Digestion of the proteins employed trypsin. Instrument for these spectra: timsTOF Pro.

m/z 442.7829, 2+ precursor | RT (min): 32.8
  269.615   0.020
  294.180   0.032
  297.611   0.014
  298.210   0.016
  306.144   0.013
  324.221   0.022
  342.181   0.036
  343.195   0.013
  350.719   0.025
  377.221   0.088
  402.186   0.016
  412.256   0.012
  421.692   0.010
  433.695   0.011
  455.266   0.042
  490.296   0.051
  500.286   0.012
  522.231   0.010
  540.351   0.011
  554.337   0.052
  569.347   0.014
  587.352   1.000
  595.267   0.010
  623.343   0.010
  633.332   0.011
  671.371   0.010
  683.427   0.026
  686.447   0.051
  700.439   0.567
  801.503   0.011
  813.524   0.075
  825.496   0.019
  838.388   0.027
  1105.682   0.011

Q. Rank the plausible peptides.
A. ALLPLMVK, probability 99%

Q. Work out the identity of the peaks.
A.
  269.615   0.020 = ?
  294.180   0.032 = y5 2+
  297.611   0.014 = ?
  298.210   0.016 = b3
  306.144   0.013 = ?
  324.221   0.022 = ?
  342.181   0.036 = internal PLM
  343.195   0.013 = ?
  350.719   0.025 = y6 2+
  377.221   0.088 = y3
  402.186   0.016 = ?
  412.256   0.012 = ?
  421.692   0.010 = ?
  433.695   0.011 = ?
  455.266   0.042 = internal LPLM
  490.296   0.051 = y4
  500.286   0.012 = ?
  522.231   0.010 = ?
  540.351   0.011 = ?
  554.337   0.052 = ?
  569.347   0.014 = ?
  587.352   1.000 = y5
  595.267   0.010 = ?
  623.343   0.010 = ?
  633.332   0.011 = ?
  671.371   0.010 = ?
  683.427   0.026 = y6-NH3
  686.447   0.051 = ?
  700.439   0.567 = y6
  801.503   0.011 = ?
  813.524   0.075 = y7
  825.496   0.019 = ?
  838.388   0.027 = ?
  1105.682   0.011 = ?

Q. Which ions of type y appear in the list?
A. y3, y4, y5, y6 and y7.